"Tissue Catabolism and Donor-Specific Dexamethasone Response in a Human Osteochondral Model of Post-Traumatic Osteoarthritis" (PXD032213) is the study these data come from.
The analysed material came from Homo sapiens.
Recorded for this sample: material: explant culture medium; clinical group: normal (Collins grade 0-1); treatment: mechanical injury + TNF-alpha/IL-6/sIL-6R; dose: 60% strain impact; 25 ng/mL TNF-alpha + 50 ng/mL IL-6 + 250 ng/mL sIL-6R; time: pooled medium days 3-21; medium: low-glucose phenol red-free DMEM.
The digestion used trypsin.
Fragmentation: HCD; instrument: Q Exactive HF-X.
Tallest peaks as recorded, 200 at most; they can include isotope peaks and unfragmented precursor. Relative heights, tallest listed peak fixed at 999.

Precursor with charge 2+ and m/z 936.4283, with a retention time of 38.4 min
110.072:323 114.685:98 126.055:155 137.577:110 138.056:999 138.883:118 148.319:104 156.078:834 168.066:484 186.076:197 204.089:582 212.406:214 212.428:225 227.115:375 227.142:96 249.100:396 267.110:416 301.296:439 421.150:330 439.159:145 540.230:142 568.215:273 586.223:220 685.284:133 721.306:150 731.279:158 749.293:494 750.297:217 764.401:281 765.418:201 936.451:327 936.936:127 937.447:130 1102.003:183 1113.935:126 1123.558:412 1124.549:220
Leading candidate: EHGDFYPFDGPGNVLAH
Match confidence: very likely, 90%
Mods: none; Formula: C86H114N22O26; Theoretical neutral mass: 1870.8275 Da; Bond coverage: 7 of 16; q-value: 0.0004; From protein: Stromelysin-1 (MMP3, P08254); Neutral mass: 1870.842 Da; Peptide ends: one end was not made by the enzyme; Residues whose order the peaks leave open: E1-H2, G3-D4, P7-D9, G10-L15
What each peak is: y1 = 156.078, y2 = 227.115, y8 = 764.401, y11 = 1123.558, b2 = 267.110, b4 = 439.159, b5 = 586.223, b6 = 749.293, b2-H2O = 249.100, b4-H2O = 421.150, b5-H2O = 568.215, b6-H2O = 731.279, immonium H = 110.072, b6 M+1 = 750.297